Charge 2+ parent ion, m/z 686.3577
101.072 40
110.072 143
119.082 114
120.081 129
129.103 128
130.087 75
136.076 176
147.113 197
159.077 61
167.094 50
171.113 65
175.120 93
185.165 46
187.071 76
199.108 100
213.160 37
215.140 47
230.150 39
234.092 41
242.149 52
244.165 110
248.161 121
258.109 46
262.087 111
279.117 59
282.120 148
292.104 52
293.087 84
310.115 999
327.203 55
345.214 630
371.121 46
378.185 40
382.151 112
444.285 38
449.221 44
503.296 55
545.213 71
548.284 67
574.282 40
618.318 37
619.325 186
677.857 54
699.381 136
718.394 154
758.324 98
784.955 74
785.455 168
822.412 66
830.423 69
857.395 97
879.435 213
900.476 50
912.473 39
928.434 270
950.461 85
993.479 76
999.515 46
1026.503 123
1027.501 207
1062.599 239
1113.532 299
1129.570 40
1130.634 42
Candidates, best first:
1. DH[Carbamidomethyl]PFGFVAVPTK 65%
2. another sequence or form 35%
Precursor neutral mass: 1370.701 Da
Peak assignments: 110.072 imm(H); 120.081 imm(F); 129.103 y1-18; 130.087 y1-17; 147.113 y1; 171.113 internal VA; 199.108 internal PT; 230.150 y2-18; 248.161 y2; 282.120 a2; 292.104 b2-18; 310.115 b2; 327.203 y3-18; 345.214 y3; 444.285 y4; 449.221 internal PFGF; 548.284 internal PFGFV; 619.325 internal PFGFVA; 758.324 b6; 857.395 b7; 928.434 b8; 1027.501 b9; 1062.599 y10

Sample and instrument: The sample: organism: Gallus gallus; fraction: high-pH fraction 7. The proteins were cleaved with trypsin. For these measurements the instrument was Q Exactive and fragmentation was done by HCD.